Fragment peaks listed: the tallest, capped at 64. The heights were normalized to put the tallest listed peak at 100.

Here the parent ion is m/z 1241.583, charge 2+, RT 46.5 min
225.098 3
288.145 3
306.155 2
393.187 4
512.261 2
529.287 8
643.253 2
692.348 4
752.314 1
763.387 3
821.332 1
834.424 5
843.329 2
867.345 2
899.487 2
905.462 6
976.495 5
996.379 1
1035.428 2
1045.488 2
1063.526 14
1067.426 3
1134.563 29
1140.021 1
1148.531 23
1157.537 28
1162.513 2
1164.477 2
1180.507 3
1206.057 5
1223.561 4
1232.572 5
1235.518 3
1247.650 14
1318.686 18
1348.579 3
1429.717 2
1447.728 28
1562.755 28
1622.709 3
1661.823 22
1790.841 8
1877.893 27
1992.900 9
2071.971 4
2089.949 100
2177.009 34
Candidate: APHSPDSEVDEAIASAAAAYPAWR (0.99)
Elemental formula: C109H160N30O37
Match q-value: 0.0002
Source protein: methylmalonate-semialdehyde dehydrogenase (CoA acylating) (PPAR00522_LOCUS416, A0A7S0UIT6)
Stretches of unproven order: P5-D6, S7-E8, P21-R24
Peaks accounted for: 2177.01 (y21) | 1134.56 (y11) | 1447.73 (y14) | 1157.54 (y22²⁺) | 1562.76 (y15) | 1877.89 (y18) | 1148.53 (y22-H2O²⁺) | 1661.82 (y16) | 1318.69 (y13) | 1247.65 (y12) | 1063.53 (y10) | 529.29 (y4) | 905.46 (y8) | 834.42 (y7) | 1232.57 (prec-H2O²⁺) | 1206.06 (y23²⁺) | 976.50 (y9) | 2071.97 (y20-H2O) | 692.35 (y5) | 393.19 (b4) | 763.39 (y6) | 225.10 (internal-HS) | 1235.52 (b12) | 288.15 (b3-H2O) | 306.16 (b3) | 1045.49 (y20²⁺) | 1429.72 (y14-H2O) | 1035.43 (b10) | 1164.48 (b11) | 512.26 (y4-NH3) | 643.25 (internal-PDSEVD) | 821.33 (b8)

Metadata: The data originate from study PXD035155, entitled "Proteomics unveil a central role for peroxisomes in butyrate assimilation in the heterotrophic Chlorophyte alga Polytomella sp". Sample origin: Polytomella sp. SAG 198.80. For digestion, trypsin was used. Instrument = Q Exactive HF.